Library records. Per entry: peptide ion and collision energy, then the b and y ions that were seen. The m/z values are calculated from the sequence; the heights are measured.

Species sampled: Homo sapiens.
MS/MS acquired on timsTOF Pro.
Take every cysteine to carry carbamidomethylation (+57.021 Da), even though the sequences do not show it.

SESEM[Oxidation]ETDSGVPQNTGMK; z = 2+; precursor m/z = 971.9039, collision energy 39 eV
mz: 1168.431, int: 1000 (b11)
mz: 304.114, int: 928 (b3)
mz: 580.192, int: 855 (b5)
mz: 931.467, int: 825 (y9)
mz: 1234.573, int: 773 (y12)
mz: 925.309, int: 711 (b8)
mz: 775.377, int: 608 (y7)
mz: 709.234, int: 443 (b6)
mz: 1018.499, int: 423 (y10)

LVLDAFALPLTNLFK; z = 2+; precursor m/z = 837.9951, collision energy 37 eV
mz: 832.493, int: 1000 (y7)
mz: 1016.614, int: 332 (y9)
mz: 730.413, int: 292 (b7)
mz: 945.577, int: 210 (y8)
mz: 1163.682, int: 201 (y10)
mz: 512.308, int: 164 (b5)
mz: 521.308, int: 105 (y4)
mz: 1234.719, int: 103 (y11)
mz: 735.440, int: 102 (y6)
mz: 441.271, int: 91 (b4)
mz: 843.497, int: 84 (b8)
mz: 213.160, int: 82 (b2)
mz: 659.376, int: 81 (b6)
mz: 622.356, int: 79 (y5)
mz: 326.244, int: 77 (b3)
mz: 294.181, int: 71 (y2)
mz: 940.550, int: 53 (b9)
mz: 1349.746, int: 44 (y12)
mz: 1053.634, int: 31 (b10)
mz: 1462.830, int: 31 (y13)
mz: 407.265, int: 31 (y3)
mz: 1381.809, int: 23 (b13)
mz: 147.113, int: 20 (y1)
mz: 1268.725, int: 10 (b12)

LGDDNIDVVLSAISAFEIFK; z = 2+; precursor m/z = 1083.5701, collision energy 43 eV
mz: 683.376, int: 1000 (y5)
mz: 954.529, int: 916 (y8)
mz: 401.167, int: 882 (b4)
mz: 842.389, int: 782 (b8)
mz: 515.210, int: 714 (b5)
mz: 1324.751, int: 655 (y12)
mz: 1423.820, int: 655 (y13)
mz: 841.445, int: 580 (y7)
mz: 536.308, int: 563 (y4)
mz: 628.294, int: 521 (b6)
mz: 1225.683, int: 513 (y11)
mz: 743.321, int: 445 (b7)
mz: 1112.599, int: 395 (y10)
mz: 1141.573, int: 386 (b11)
mz: 1054.542, int: 244 (b10)
mz: 941.457, int: 185 (b9)
mz: 1025.567, int: 185 (y9)

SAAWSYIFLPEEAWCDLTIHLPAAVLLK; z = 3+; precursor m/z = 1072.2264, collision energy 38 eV
mz: 503.225, int: 1000 (b5)
mz: 666.288, int: 990 (b6)
mz: 779.372, int: 778 (b7)
mz: 1275.195, int: 737 (y22 2+)
mz: 824.560, int: 727 (y8)
mz: 926.441, int: 717 (b8)
mz: 1218.653, int: 717 (y21 2+)
mz: 1145.119, int: 677 (y20 2+)
mz: 1039.525, int: 596 (b9)
mz: 416.193, int: 556 (b4)
mz: 961.619, int: 556 (y9)
mz: 614.424, int: 505 (y6)
mz: 1400.243, int: 495 (y24 2+)
mz: 1074.703, int: 485 (y10)
mz: 1088.577, int: 242 (y19 2+)